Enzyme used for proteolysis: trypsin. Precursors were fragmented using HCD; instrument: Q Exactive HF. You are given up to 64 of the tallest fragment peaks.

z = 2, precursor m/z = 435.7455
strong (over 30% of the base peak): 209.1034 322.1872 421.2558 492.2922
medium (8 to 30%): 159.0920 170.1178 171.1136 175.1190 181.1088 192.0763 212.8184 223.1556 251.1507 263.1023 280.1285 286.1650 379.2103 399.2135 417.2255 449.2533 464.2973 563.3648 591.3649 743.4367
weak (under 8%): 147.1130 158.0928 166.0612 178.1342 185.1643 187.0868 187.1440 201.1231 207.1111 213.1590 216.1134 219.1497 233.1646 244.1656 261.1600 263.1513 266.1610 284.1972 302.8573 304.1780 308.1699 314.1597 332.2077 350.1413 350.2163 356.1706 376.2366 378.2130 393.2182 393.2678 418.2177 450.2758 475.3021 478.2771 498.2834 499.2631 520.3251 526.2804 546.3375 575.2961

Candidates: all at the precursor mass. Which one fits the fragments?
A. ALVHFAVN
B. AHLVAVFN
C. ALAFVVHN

B. Series b and y, matched ions: 2 for A, 6 for B and 1 for C.

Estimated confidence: 0.95
Peak identities: 280.13 (y_2 +FN), 209.10 (b_2 +AH), 322.19 (b_3 +L), 421.26 (b_4 +V), 492.29 (b_5 +A), 591.36 (b_6 +V), 263.10 (y_2-17), 304.18 (b_3-18), 181.11 (a_2), 464.30 (a_5), 563.36 (a_6), 171.11 (internal VA), 185.16 (internal LV-28), 213.16 (internal LV), 223.16 (internal HL-28), 251.15 (internal HL), 284.20 (internal LVA), 350.22 (internal HLV)